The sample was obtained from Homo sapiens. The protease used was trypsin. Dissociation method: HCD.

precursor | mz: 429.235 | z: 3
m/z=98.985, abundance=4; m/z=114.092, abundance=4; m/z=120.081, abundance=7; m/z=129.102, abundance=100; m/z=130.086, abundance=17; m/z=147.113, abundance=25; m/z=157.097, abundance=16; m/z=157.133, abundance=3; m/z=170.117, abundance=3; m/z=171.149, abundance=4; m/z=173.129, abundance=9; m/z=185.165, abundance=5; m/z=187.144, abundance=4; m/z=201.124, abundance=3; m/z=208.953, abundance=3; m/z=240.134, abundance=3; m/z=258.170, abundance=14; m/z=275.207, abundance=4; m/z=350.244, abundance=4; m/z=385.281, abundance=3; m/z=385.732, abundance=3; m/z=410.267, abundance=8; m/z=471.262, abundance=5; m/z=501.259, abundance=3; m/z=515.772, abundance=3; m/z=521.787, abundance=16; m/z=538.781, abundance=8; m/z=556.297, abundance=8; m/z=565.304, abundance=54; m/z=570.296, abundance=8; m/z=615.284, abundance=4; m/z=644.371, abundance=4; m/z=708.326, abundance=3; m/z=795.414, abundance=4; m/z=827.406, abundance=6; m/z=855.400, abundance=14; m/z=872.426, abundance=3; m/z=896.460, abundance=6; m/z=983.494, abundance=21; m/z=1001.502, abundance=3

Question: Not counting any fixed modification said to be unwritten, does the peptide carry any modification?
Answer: Affirmative: carbamylation on the N-terminus.

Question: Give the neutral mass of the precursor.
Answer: 1284.683 Da, where the mass equals 3 times (m/z − 1.00728).

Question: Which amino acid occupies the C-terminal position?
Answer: It is lysine (K).

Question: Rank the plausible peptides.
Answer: {"(carb)-LSTFRESFKK": 0.99}

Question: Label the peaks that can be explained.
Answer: 147.113: y1 | 275.207: y2 | 471.262: y7++ | 521.787: y8++ | 565.304: y9++ | 157.097: b1 | 570.296: b9++ | 130.086: y1-NH3 | 556.297: y9-H2O++ | 129.102: a1 | 120.081: immonium F

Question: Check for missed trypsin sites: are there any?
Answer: missed=2; after R5 and K9.

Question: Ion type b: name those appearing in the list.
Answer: b1 and b9.

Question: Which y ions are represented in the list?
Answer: y1, y2, y7, y8 and y9.